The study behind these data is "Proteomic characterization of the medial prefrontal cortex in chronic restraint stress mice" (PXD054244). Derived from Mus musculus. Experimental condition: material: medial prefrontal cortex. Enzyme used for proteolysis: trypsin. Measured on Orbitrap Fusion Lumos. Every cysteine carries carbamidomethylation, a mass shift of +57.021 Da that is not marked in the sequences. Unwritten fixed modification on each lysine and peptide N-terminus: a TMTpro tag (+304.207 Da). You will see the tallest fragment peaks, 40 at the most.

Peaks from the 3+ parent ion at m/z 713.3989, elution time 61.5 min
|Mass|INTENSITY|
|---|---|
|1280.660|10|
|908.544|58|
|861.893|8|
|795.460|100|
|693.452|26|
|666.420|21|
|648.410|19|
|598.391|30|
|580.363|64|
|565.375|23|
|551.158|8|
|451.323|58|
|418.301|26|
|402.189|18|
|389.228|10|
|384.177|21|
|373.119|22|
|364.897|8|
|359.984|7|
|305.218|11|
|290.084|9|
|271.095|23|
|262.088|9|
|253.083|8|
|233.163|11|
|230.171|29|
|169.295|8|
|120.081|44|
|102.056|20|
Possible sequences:
  IFTELCETFLEK - 99%
Modified residues: only the fixed ones
Monoisotopic mass: 2137.1626 Da
Precursor error: +5.7 ppm
Intensity explained: 70%
Protein match: Transportin-3 (Tnpo3, Q6P2B1)
Protein positions: 298-309
Precursor neutral mass: 2137.175 Da
Peak identities:
mz,ion
795.460,b4
580.363,y2
908.544,b5
451.323,y1
120.081,imm. F
693.452,y3
418.301,b1
565.375,b2
666.420,b3
102.056,imm. E
648.410,b3-H2O
305.218,cleaved tag
1280.660,b8-H2O
290.084,internal CE
262.088,internal CE-CO